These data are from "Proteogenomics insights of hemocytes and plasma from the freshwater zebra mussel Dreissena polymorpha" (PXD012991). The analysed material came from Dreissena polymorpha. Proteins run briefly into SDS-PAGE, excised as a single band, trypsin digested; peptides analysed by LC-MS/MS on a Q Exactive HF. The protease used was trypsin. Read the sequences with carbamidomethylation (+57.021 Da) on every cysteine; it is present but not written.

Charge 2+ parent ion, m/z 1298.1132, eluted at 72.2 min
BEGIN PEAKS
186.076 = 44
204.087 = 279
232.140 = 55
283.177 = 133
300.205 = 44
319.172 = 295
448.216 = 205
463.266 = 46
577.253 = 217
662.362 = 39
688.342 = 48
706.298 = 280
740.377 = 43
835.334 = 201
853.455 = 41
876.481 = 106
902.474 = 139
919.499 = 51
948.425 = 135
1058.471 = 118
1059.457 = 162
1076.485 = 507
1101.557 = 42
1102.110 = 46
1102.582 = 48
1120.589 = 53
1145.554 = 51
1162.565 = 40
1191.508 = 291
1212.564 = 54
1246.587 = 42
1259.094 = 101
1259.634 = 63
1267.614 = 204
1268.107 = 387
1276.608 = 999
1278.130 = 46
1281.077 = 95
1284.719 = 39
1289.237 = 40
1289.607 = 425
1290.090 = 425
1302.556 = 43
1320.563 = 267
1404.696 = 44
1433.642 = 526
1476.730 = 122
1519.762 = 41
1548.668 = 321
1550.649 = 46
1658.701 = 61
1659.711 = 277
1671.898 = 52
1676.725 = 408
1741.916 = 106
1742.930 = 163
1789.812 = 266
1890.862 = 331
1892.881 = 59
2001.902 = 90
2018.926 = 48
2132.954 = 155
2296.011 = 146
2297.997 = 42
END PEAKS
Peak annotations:
232.140: y2 +GR
319.172: y3 +S
448.216: y4 +E
577.253: y5 +E
706.298: y6 +E
835.334: y7 +E
948.425: y8 +L
1076.485: y9 +Q
1191.508: y10 +D
1320.563: y11 +E
1433.642: y12 +L
1548.668: y13 +D
1676.725: y14 +Q
1789.812: y15 +I
1890.862: y16 +T
2132.954: y18 +NQ
2296.011: y19 +Y
1212.564: y20^2 +K
300.205: b2 +[Carbamyl]-KK
463.266: b3 +Y
919.499: b7
1162.565: b9 +QD
1404.696: b11 +LE
1519.762: b12 +D
2018.926: b16
1058.471: y9-18
1059.457: y9-17
1302.556: y11-18
1658.701: y14-18
1659.711: y14-17
283.177: b2-17
688.342: b5-17
902.474: b7-17
1145.554: b9-17
2001.902: b16-17
1289.607: precursor-17^2
Top hit: [Carbamyl]-KKYNQTIQDLEDQLEEEESGR (85%); or KK[Carbamyl]YNQTIQDLEDQLEEEESGR (5%)
The site of the modification is ambiguous.
Chemical formula: C107H171N31O44
Theoretical neutral mass: 2594.2096 Da
Precursor mass error: +0.9 ppm
Bond coverage: 18 of 20
Species: Dreissena polymorpha
Observed mass: 2594.212 Da